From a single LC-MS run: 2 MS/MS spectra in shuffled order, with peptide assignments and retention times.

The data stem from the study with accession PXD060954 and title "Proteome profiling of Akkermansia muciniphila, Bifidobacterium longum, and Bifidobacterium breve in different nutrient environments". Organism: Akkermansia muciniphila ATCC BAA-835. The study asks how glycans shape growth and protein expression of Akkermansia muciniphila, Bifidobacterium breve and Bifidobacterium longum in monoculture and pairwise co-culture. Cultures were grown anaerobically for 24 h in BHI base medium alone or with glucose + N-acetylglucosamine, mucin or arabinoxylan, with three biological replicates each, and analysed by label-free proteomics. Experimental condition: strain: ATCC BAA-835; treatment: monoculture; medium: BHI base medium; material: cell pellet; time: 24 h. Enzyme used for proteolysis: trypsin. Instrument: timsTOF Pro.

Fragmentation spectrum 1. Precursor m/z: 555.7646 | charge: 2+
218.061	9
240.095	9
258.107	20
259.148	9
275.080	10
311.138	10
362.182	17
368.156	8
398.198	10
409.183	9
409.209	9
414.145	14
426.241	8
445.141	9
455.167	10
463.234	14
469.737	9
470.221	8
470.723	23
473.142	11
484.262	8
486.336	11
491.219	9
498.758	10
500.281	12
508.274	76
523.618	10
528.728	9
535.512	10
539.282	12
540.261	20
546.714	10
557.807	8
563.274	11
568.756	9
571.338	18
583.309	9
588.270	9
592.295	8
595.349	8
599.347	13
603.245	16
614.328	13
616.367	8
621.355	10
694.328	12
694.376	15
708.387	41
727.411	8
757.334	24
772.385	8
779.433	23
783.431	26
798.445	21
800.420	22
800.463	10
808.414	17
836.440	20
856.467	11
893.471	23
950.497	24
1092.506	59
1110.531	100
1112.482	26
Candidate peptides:
#1 C[+57.0215]GGGASLPYTK, very strong
Interpreted peaks: 508.27 = y4 | 621.36 = y5 | 708.39 = y6 | 779.43 = y7 | 836.44 = y8 | 893.47 = y9 | 950.50 = y10 | 218.06 = b2 | 275.08 = b3 | 603.25 = b7
Retention time: 15.2 min

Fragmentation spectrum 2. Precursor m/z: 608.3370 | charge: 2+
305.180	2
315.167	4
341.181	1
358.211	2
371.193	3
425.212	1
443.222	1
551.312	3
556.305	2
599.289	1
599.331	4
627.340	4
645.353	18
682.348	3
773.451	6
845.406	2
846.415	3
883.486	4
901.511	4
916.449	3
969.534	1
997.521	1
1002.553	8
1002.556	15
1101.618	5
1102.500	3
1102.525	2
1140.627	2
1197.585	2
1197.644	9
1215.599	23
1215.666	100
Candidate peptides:
#1 NVTQKPSGVSAK, very strong
Interpreted peaks: 305.18 = y3 | 645.35 = y7 | 773.45 = y8 | 901.51 = y9 | 1002.56 = y10 | 1101.62 = y11 | 551.31 = y11++ | 315.17 = b3 | 443.22 = b4 | 627.34 = y7-H2O | 883.49 = y9-H2O | 425.21 = b4-H2O | 599.33 = p-H2O++ | 1215.67 = p | 341.18 = internal PSGV
Retention time: 8.8 min